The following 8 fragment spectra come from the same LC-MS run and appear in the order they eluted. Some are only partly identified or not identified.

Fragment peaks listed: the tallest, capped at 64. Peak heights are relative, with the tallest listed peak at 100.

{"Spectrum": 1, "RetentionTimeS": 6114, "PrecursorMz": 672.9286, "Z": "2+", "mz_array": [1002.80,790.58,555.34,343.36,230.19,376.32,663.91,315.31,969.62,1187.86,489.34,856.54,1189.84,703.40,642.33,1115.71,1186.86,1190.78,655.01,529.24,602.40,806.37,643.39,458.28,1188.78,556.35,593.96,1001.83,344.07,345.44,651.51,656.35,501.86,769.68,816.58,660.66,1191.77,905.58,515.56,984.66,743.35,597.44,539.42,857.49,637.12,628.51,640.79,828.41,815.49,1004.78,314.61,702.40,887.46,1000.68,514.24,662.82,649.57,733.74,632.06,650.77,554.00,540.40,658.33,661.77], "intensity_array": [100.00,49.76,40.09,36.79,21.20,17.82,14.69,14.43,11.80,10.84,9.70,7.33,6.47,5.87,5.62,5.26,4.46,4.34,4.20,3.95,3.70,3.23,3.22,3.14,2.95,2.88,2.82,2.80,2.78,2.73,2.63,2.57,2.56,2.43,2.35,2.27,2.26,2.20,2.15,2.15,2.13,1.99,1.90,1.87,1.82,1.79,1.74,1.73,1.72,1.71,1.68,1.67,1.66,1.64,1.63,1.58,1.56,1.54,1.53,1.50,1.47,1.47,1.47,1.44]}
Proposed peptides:
* (tmt)-LPN(deam)STLIK(tmt) (almost certain, 99%)
Theoretical neutral mass: 1343.8430 Da; Neutral mass: 1343.843 Da
Peak labels: y7 1002.80; y5 790.58; b3 555.34; b1 343.36; y1 376.32; prec-H2O²⁺ 663.91; a1 315.31; b7 969.62; y2 489.34; b6 856.54; y4 703.40; b4 642.33; y3 602.40; b3 13C 556.35; y7²⁺ 501.86; y6 905.58; y7-H2O 984.66; b5 743.35; b6 13C 857.49

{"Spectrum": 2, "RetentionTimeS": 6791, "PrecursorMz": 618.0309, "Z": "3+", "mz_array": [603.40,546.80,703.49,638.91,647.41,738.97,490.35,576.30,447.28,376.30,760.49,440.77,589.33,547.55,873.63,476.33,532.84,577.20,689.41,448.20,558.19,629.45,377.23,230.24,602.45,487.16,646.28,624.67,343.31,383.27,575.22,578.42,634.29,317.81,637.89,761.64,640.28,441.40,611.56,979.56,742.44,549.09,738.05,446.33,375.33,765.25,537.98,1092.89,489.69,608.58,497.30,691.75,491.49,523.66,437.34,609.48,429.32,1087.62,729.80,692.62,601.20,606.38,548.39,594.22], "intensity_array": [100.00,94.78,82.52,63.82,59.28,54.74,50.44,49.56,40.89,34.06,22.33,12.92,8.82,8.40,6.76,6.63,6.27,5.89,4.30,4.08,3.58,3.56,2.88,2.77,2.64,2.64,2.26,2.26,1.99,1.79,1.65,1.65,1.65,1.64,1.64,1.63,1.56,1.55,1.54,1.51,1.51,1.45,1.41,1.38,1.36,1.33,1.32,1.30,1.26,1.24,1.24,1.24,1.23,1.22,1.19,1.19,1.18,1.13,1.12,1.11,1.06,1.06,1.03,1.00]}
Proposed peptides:
* (tmt)-LPGHMN(deam)VLLAEAK(tmt) (highly likely, 95%)
Theoretical neutral mass: 1851.0694 Da; Neutral mass: 1851.071 Da
Peak labels: b9²⁺ 603.40; b8²⁺ 546.80; b11²⁺ 703.49; b10²⁺ 638.91; y4 647.41; b12²⁺ 738.97; b7²⁺ 490.35; y3 576.30; y2 447.28; y1 376.30; y5 760.49; b6²⁺ 440.77; y6 873.63; y3 13C 577.20; y2 13C 448.20; y4-H2O 629.45; y1 13C 377.23; y7²⁺ 487.16; y5 13C 761.64

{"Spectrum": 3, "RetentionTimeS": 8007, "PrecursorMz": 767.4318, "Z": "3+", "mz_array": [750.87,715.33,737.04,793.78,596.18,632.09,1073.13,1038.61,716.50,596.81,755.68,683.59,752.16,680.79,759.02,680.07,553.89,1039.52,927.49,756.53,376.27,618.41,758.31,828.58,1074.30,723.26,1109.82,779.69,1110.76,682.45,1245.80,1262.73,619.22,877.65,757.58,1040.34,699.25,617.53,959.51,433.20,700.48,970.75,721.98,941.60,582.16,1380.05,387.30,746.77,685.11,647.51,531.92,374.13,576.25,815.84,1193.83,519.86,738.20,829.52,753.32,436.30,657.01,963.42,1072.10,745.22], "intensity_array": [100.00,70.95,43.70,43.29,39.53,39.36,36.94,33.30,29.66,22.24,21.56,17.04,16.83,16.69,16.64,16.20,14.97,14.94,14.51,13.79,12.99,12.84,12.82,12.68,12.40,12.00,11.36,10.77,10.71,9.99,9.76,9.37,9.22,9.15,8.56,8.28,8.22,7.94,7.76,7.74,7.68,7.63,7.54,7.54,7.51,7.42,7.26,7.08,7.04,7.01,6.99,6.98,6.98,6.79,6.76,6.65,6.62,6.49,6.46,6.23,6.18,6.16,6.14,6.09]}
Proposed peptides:
* (tmt)-TFRPSPFEAPLLPAVSWR (almost certain, 99%)
Theoretical neutral mass: 2299.2680 Da; Neutral mass: 2299.274 Da
Peak labels: y6 715.33; b11²⁺ 737.04; b12²⁺ 793.78; b8²⁺ 596.18; b9²⁺ 632.09; y9 1038.61; y6 13C 716.50; b10²⁺ 680.79; y9 13C 1039.52; b15²⁺ 927.49; y5 618.41; y7 828.58; y10 1109.82; b9 1262.73; b14²⁺ 877.65; b3-NH3 617.53; b16²⁺ 970.75; y8 941.60; b7²⁺ 531.92; y9²⁺ 519.86; y7 13C 829.52

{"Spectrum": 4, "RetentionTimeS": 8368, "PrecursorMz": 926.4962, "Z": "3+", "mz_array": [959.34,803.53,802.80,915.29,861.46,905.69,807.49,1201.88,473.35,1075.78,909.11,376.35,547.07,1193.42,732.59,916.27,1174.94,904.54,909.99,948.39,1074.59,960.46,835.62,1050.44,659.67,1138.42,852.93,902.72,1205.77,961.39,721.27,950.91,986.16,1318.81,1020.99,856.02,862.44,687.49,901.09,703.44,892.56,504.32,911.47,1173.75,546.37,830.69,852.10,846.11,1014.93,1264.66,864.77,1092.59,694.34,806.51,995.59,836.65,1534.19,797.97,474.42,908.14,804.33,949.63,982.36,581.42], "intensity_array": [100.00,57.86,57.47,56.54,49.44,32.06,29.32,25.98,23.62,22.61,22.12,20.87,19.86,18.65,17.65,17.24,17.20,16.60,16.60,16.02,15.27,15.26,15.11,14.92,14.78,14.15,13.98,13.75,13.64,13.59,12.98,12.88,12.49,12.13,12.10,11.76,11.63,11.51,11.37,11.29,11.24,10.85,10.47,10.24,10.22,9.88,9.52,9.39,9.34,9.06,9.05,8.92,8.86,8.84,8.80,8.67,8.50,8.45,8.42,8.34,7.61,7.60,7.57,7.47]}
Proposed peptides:
* (tmt)-SETPN(deam)GLYILSQAVNVENNQK(tmt) (highly likely, 85%)
Theoretical neutral mass: 2776.4649 Da; Neutral mass: 2776.467 Da
Peak labels: b16²⁺ 959.34; b13²⁺ 802.80; y5 861.46; b20²⁺ 1201.88; y1 376.35; y4 732.59; y7 1074.59; b14²⁺ 852.93; b9 1205.77; b10 1318.81; y5 13C 862.44; b11²⁺ 703.44; y2 504.32; b7-H2O 911.47; y8 1173.75; b8 1092.59; b11-H2O²⁺ 694.34

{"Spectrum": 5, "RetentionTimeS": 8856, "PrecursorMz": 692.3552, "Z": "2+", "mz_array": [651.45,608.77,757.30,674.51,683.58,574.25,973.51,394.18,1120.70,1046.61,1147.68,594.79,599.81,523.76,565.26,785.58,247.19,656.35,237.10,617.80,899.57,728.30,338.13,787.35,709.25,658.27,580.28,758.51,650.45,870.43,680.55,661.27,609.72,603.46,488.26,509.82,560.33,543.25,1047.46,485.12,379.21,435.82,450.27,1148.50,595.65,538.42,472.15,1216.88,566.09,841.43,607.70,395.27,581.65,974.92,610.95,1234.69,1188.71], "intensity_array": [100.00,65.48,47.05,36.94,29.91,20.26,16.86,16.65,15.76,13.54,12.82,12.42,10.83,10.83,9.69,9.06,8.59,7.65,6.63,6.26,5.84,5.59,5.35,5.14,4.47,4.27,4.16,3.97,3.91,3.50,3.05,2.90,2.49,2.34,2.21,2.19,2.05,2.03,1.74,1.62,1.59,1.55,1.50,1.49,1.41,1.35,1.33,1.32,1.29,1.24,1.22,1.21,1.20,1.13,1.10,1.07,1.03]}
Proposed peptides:
* (tmt)-IEAIENFTSM (highly likely, 90%)
Theoretical neutral mass: 1382.6955 Da; Neutral mass: 1382.696 Da
Peak labels: prec-H2O²⁺ 683.58; b7 1046.61; b8 1147.68; b5 785.58; b4 656.35; y2 237.10; b6 899.57; y6 728.30; y3 338.13; b3 543.25; b7 13C 1047.46; b8 13C 1148.50; b9 1234.69

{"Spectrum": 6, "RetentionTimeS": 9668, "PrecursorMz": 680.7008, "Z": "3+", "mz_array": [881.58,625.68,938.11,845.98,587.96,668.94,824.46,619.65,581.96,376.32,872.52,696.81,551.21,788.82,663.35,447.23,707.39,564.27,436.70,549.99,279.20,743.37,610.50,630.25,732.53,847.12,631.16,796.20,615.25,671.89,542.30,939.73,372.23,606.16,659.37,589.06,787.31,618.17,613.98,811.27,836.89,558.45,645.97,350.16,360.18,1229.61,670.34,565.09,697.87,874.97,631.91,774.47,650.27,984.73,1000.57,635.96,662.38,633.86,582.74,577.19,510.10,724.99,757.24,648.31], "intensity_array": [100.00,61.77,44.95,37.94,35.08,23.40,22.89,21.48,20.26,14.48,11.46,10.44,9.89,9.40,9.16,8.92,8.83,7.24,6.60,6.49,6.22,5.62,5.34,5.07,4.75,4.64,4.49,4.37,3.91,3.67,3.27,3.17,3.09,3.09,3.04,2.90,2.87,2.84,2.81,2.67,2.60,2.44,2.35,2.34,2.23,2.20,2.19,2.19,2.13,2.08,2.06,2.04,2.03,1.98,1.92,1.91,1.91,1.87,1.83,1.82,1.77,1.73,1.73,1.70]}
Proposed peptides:
* (tmt)-SAELLEQTQYAQVALF (highly likely, 90%)
Theoretical neutral mass: 2039.0778 Da; Neutral mass: 2039.081 Da
Peak labels: b14²⁺ 881.58; b15²⁺ 938.11; b13²⁺ 845.98; b6 872.52; b10²⁺ 696.81; b8²⁺ 551.21; y2 279.20; b5 743.37; b11²⁺ 732.53; b8-H2O²⁺ 542.30; y7 811.27; y3 350.16; a2 360.18; b9 1229.61; b7 1000.57; y6 648.31

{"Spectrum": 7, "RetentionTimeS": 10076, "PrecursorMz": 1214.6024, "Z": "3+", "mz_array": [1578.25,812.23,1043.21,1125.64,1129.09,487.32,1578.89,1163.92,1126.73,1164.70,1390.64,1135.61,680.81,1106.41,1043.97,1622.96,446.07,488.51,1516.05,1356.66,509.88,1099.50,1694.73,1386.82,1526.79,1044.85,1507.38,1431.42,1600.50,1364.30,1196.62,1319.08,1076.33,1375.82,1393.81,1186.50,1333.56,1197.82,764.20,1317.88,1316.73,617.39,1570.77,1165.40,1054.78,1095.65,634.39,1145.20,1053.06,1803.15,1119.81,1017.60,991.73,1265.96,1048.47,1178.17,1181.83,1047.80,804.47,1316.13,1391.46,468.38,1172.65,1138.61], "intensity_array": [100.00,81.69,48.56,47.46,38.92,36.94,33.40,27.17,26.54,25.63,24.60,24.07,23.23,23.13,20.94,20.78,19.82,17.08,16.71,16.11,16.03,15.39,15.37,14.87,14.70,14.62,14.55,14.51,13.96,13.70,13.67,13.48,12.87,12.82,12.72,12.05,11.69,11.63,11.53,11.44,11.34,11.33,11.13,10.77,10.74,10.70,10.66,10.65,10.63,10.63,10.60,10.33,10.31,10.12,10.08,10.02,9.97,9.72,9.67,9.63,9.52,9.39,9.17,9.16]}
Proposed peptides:
* (tmt)-EAGFLDRVDQFDAPFFGIAPIEAATMDPSQR at M+1 (about even, 40%)
* (tmt)-EAGFLDRVDQFDAPFFGIAPIEAATMDPSQ(deam)R (less likely, 10%)
A deamidated peptide is hard to tell from a heavier isotope of the unmodified one.
Neutral mass: 3640.785 Da (M+1 peak)
Peak labels for the leading candidate: y28²⁺ or b27²⁺ 1578.25; b12²⁺ 812.23; b16²⁺ 1043.21; y4 or b3 487.32; b19²⁺ 1163.92; y25²⁺ 1390.64; b12 1622.96; b7²⁺ 509.88; y13 1386.82; b22²⁺ 1333.56; b4 634.39

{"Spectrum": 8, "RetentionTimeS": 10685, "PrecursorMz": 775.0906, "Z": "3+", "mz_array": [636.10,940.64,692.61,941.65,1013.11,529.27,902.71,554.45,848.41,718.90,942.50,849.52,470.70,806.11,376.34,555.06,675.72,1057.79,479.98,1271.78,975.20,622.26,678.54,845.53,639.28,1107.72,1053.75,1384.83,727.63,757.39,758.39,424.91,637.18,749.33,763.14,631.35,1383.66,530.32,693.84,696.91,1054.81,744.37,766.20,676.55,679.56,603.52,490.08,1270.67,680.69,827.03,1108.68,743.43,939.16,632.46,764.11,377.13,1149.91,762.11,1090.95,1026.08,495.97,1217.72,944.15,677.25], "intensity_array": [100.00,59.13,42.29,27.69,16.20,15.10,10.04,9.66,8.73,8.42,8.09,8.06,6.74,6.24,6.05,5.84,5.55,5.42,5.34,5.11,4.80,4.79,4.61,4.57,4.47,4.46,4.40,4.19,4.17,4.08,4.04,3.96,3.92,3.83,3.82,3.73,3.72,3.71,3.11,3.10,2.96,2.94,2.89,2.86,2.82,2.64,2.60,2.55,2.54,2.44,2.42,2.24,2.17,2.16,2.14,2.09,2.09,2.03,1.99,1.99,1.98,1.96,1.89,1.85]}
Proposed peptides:
* (tmt)-EVYQVMQYIPVIEDIVR (highly likely, 90%)
Theoretical neutral mass: 2322.2496 Da; Neutral mass: 2322.250 Da
Peak labels: b8²⁺ 636.10; y8 940.64; b9²⁺ 692.61; y8 13C 941.65; b13-H2O²⁺ 902.71; b7²⁺ 554.45; b5 848.41; y8²⁺ 470.70; b7 1107.72; y9 1053.75; b4 749.33; y5 631.35; b9 1383.66; y9 13C 1054.81; y6 744.37; b8 1270.67; b7 13C 1108.68

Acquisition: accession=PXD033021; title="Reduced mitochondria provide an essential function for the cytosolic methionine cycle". The sample derives from Paratrimastix pyriformis. Differential centrifugation fractions (9 pellets plus cytosol); SP3 trypsin digestion; TMT10plex labelling; pooled and high-pH reversed-phase fractionated into 8 fractions; nanoLC on 50 cm EASY-Spray column, Orbitrap Fusion SPS-MS3. Recorded for this sample: material: cells; tmt channels: differential centrifugation subcellular fractions (LOPIT). Peptides were produced with trypsin as the protease. Fragmentation by CID; spectra measured on Orbitrap Fusion. Fragment tolerance: 0.5 m/z.